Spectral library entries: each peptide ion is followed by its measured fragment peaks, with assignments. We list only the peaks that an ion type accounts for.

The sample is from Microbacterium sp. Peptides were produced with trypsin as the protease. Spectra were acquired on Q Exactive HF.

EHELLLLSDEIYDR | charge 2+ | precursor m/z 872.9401
> 136.076[105] imm. Y
> 175.119[819] y1
> 249.098[572] b2-H2O
> 267.109[761] b2
> 378.140[434] b3-H2O
> 396.150[760] b3
> 481.238[74] a4
> 491.228[500] b4-H2O
> 509.233[286] b4
> 566.296[95] y4
> 604.309[94] b5-H2O
> 622.320[420] b5
> 695.333[131] y5
> 735.400[268] b6
> 897.394[425] y7
> 1010.475[800] y8
> 1123.566[999] y9
> 1236.644[592] y10
> 1349.726[357] y11
> 1478.772[524] y12
Certainty: high